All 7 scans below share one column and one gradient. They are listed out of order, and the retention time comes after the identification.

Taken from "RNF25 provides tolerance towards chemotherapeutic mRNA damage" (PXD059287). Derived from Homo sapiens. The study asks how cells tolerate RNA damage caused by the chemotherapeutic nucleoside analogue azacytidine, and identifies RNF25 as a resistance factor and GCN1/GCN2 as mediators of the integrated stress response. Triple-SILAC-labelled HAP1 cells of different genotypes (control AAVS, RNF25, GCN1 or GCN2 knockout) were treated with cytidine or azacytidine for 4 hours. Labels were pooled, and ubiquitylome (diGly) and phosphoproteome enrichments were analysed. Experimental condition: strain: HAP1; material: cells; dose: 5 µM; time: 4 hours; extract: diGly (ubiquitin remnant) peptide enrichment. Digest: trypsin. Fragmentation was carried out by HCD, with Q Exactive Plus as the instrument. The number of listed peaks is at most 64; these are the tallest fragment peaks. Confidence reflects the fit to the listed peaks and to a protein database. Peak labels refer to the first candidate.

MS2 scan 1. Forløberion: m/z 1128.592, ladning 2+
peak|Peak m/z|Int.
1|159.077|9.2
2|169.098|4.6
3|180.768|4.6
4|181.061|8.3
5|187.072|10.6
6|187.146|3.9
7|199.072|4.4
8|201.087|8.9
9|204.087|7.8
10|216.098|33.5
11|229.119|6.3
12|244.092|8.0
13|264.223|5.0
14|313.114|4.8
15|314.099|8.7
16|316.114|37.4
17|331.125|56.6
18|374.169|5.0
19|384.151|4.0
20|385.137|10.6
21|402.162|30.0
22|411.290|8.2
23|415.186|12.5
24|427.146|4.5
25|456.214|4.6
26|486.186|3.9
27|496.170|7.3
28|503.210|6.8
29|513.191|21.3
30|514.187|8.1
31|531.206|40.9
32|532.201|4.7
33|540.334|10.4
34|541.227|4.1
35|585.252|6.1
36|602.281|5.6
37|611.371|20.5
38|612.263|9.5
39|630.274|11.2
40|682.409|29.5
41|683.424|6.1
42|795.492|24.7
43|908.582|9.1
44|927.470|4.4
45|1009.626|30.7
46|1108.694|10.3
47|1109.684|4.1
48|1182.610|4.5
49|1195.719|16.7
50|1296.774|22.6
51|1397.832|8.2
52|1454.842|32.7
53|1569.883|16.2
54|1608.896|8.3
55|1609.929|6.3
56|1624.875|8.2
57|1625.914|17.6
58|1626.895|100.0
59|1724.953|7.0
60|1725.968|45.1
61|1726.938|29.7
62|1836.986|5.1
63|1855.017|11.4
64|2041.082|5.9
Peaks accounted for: y2 +LK[Label:2H(4)] = 264.22, y3 +F = 411.29, y4 +E = 540.33, y5 +A = 611.37, y6 +A = 682.41, y7 +L = 795.49, y8 +L = 908.58, y9 +T = 1009.63, y10 +V = 1108.69, y11 +S = 1195.72, y12 +T = 1296.77, y13 +T = 1397.83, y14 +G = 1454.84, y15 +D = 1569.88, y16 +G = 1626.90, y17 +V = 1725.97, y18 +E = 1855.02, y20 +DA = 2041.08, b2 +SQ = 216.10, b3 +D = 331.13, b4 +A = 402.16, b5 +E = 531.21, b6 +V = 630.27, y18-H2O = 1836.99, b2-NH3 = 199.07, b3-H2O = 313.11, b3-NH3 = 314.10, b4-H2O = 384.15, b4-NH3 = 385.14, b5-H2O = 513.19, b6-H2O = 612.26, a4 = 374.17, a5 = 503.21, a6 = 602.28, internal-GT = 159.08, internal-DA = 187.07, internal-AE = 201.09, internal-EV = 229.12, internal-QD = 244.09, internal-DAE = 316.11, internal-DAEV = 415.19
Candidate peptides: {"SQDAEVGDGTTSVTLLAAEFLK[Label:2H(4)]": "highly likely, 90%"}
Retention time: 82.8 min

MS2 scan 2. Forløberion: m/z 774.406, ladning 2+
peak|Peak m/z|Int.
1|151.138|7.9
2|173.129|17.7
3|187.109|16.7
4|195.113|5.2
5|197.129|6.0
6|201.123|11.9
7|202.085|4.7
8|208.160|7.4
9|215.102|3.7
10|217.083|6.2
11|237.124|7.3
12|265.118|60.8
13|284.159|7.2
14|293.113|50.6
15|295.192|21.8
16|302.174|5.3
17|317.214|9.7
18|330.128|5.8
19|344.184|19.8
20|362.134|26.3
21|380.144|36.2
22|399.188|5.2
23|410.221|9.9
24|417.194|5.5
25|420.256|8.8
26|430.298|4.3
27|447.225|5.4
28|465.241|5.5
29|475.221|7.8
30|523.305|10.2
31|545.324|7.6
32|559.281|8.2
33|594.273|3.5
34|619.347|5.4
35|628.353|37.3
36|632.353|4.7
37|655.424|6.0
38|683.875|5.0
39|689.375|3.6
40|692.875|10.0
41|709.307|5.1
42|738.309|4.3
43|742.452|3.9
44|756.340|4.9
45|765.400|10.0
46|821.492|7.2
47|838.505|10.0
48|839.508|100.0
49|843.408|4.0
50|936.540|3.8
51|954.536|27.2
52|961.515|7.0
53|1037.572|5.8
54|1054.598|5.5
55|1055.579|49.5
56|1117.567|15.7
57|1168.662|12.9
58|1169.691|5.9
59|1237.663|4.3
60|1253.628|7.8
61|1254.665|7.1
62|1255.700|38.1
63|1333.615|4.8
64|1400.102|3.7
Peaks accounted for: y1 +K[Label:2H(4)] = 151.14, y2 +G = 208.16, y3 +S = 295.19, y4 +D = 410.22, y5 +L = 523.31, y6 +K[Label:2H(4)] = 655.42, y7 +S = 742.45, y8 +P = 839.51, y8(2+) = 420.26, y9 +D = 954.54, y10 +T = 1055.58, y11 +L = 1168.66, y12 +S = 1255.70, y12(2+) = 628.35, y13(2+) +E = 692.88, b2 +YE = 293.11, b3 +S = 380.14, b5 +LT = 594.27, b6 +D = 709.31, b11 = 1253.63, y8-H2O = 821.49, y9-H2O = 936.54, y10-H2O = 1037.57, y12-H2O(2+) = 619.35, y13-H2O(2+) = 683.88, b3-H2O = 362.13, b4-H2O = 475.22, a2 = 265.12, prec-H2O(2+) = 765.40, internal-SL-CO = 173.13, internal-SL = 201.12, internal-ES = 217.08, internal-SLT-H2O = 284.16, internal-SLT = 302.17, internal-PSK[Label:2H(4)] = 317.21, internal-PSK[Label:2H(4)]L = 430.30, internal-PSK[Label:2H(4)]LD = 545.32, internal-PSK[Label:2H(4)]LDS = 632.35
Candidate peptides: {"YESLTDPSK[Label:2H(4)]LDSGK[Label:2H(4)]": "almost certain, 99%"}
Retention time: 36.6 min

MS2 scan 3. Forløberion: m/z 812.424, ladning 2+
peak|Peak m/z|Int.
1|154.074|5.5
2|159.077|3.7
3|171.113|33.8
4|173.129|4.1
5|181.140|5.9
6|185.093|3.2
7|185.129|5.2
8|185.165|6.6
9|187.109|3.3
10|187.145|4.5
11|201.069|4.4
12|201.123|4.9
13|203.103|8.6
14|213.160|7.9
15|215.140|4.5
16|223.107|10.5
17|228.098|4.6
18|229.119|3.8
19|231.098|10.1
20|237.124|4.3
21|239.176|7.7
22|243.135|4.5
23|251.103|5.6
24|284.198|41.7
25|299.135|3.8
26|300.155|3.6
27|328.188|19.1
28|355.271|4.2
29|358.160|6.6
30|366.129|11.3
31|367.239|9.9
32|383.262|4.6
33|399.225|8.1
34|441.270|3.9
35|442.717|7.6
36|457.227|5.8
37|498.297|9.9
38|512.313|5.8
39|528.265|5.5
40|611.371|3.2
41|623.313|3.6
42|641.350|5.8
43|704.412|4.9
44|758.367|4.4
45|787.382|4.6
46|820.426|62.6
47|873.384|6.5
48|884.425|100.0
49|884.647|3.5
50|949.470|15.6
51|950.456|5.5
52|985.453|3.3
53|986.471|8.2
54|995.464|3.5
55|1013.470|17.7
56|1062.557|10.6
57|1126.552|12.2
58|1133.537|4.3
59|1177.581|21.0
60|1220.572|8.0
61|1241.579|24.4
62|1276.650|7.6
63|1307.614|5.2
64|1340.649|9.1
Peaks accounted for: y1 +R[Label:13C(6)] = 181.14, y3 +SV = 367.24, y8 = 884.43, y8(2+) = 442.72, y9 +E = 1013.47, y10 +L = 1126.55, y11 +D = 1241.58, y12 +V = 1340.65, b2 +AV = 171.11, b3 +L = 284.20, b4 +V = 383.26, b5 +D = 498.30, b6 +L = 611.37, y8-CH4SO = 820.43, y9-CH4SO = 949.47, y9-H2O = 995.46, y10-CH4SO = 1062.56, y11-CH4SO = 1177.58, y12-CH4SO = 1276.65, a4 = 355.27, internal-GT = 159.08, internal-VL-CO = 185.17, internal-SV = 187.11, internal-DL-CO = 201.12, internal-VL = 213.16, internal-LE-CO = 215.14, internal-DL = 229.12, internal-LE = 243.14, internal-LVD = 328.19, internal-DLE = 358.16, internal-LVDL = 441.27, internal-VDLE = 457.23
Candidate peptides: {"AVLVDLEPGTM[Oxidation]DSVR[Label:13C(6)]": "almost certain, 98%"}
Retention time: 55.0 min

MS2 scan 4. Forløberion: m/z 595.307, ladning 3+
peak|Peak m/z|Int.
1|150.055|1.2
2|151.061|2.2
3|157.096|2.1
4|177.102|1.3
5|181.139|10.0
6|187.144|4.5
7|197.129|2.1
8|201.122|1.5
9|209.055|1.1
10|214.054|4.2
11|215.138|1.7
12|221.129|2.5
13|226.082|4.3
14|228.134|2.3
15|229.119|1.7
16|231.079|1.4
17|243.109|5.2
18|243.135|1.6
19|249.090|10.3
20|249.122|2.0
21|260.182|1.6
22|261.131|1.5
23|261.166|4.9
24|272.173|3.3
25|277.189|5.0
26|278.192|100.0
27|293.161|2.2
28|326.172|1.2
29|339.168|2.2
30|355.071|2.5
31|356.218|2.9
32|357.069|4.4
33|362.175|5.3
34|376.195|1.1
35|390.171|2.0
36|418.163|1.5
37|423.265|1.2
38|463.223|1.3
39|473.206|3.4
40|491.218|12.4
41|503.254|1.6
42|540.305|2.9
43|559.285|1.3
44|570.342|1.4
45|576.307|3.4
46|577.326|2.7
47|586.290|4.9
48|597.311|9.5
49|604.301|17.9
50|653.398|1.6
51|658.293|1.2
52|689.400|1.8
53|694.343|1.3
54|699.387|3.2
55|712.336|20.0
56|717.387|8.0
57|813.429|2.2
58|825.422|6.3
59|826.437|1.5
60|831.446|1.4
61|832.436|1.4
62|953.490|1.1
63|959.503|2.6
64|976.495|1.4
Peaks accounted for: y1 +R[Label:13C(6)] = 181.14, y2 +P = 278.19, y5 +GFD = 597.31, y6 +D = 712.34, y7 +L = 825.42, b2 +TM[Oxidation] = 249.09, b3 +L = 362.18, b4 +E = 491.22, b5 +L = 604.30, b6 +I = 717.39, y2-H2O = 260.18, y2-NH3 = 261.17, y3-NH3 = 376.20, b2-H2O = 231.08, b4-H2O = 473.21, b5-CH4SO = 540.31, b5-H2O = 586.29, a4 = 463.22, a5 = 576.31, internal-LD-CO = 201.12, internal-LE-CO = 215.14, internal-IN = 228.13, internal-LD = 229.12, internal-NQ = 243.11, internal-LE = 243.14, internal-LEL = 356.22, internal-M[Oxidation]LE = 390.17, internal-M[Oxidation]LEL = 503.25
Candidate peptides: {"TM[Oxidation]LELINQLDGFDPR[Label:13C(6)]": "almost certain, 99%"}
Retention time: 72.6 min

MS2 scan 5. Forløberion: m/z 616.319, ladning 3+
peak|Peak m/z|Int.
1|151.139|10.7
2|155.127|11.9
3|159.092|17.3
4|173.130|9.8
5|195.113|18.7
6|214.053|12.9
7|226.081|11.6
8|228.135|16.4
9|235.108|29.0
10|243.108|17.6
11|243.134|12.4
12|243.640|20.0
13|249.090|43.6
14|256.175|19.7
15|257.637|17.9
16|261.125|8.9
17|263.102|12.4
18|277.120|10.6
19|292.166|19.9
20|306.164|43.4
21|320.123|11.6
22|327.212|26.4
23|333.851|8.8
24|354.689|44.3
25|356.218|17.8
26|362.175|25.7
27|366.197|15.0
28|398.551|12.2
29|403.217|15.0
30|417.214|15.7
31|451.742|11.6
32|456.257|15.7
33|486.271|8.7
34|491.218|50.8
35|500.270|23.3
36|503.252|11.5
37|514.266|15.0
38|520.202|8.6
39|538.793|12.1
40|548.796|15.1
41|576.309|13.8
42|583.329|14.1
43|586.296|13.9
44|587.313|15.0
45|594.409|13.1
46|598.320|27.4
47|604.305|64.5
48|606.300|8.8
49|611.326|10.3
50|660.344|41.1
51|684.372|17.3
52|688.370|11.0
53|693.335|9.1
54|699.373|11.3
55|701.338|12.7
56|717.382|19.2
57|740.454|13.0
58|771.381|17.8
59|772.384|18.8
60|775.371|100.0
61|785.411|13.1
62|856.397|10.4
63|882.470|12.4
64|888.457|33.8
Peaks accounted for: y1 +K[Label:13C(6)15N(2)] = 155.13, y2 +T = 256.18, y3 +A = 327.21, y4 +E = 456.26, y6 +GF = 660.34, y7 +D = 775.37, y8 +L = 888.46, b2 +TM[Oxidation] = 249.09, b3 +L = 362.18, b4 +E = 491.22, b5 +L = 604.31, b6 +L = 717.38, b5-H2O = 586.30, b6-H2O = 699.37, a5 = 576.31, internal-DGF = 320.12, internal-LEL = 356.22, internal-M[Oxidation]LEL = 503.25
Candidate peptides: {"TM[Oxidation]LELLNQLDGFEATK[Label:13C(6)15N(2)]": "almost certain, 99%"}
Retention time: 73.5 min

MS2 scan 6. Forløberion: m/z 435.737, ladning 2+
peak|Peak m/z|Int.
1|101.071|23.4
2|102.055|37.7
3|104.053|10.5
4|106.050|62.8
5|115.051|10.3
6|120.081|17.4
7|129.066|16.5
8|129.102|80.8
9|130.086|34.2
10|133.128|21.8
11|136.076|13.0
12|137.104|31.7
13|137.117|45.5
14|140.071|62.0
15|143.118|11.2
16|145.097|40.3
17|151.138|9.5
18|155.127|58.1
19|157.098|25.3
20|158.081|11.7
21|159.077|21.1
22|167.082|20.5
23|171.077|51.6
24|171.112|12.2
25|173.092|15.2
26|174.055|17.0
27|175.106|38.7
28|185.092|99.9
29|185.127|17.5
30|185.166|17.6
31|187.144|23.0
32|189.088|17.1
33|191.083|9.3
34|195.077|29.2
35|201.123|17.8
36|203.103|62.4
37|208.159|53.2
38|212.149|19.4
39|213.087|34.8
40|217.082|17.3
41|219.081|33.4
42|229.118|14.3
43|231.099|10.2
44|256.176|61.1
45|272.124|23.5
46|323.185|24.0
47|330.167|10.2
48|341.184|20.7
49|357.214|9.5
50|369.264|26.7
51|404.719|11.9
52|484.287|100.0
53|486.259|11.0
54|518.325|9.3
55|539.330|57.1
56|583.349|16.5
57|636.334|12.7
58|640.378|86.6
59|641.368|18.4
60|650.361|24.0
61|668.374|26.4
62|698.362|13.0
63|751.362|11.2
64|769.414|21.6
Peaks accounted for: y1 +K[Label:13C(6)15N(2)] = 155.13, y2 +T = 256.18, y3 +L = 369.26, y4 +D = 484.29, y6 +GV = 640.38, b2 +ET = 231.10, y1-H2O = 137.12, b2-H2O = 213.09, a1 = 102.06, a2 = 203.10, internal-GVD = 272.12, internal-DLT = 330.17
Candidate peptides: {"ETGVDLTK[Label:13C(6)15N(2)]": "almost certain, 99%"}
Retention time: 26.9 min

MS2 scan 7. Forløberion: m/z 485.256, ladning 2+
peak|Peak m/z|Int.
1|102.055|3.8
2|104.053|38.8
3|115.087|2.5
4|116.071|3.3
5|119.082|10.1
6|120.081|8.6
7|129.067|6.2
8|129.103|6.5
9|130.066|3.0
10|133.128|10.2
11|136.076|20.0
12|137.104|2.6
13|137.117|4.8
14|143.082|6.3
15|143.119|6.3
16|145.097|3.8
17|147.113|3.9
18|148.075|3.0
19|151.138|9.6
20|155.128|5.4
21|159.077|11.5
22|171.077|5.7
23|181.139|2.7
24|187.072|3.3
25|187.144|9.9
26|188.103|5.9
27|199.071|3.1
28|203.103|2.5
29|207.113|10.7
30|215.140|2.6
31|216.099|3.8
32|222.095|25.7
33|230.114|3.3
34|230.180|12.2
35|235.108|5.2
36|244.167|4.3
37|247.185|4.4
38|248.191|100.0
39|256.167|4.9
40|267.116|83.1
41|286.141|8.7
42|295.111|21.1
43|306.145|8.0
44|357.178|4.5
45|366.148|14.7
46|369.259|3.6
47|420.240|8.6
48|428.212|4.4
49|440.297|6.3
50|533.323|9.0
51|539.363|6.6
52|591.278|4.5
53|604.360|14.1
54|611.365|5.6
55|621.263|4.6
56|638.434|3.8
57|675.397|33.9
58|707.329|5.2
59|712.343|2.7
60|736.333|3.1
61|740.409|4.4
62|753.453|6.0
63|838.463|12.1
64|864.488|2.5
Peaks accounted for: y1 +K[Label:2H(4)] = 151.14, y2 +P = 248.19, y4 +GD = 420.24, y5 +L = 533.32, y6 +A = 604.36, y7 +A = 675.40, y8 +Y = 838.46, b2 +MY = 295.11, b3 +A = 366.15, y1-H2O = 133.13, y2-H2O = 230.18, a2 = 267.12, internal-AA-CO = 115.09, internal-AA = 143.08, internal-YA-CO = 207.11, internal-YA = 235.11, internal-AAL = 256.17, internal-LGD = 286.14, internal-YAA = 306.15, internal-ALGD = 357.18, M immonium = 104.05, Y immonium = 136.08
Candidate peptides: {"MYAALGDPK[Label:2H(4)]": "almost certain, 99%"}
Retention time: 36.1 min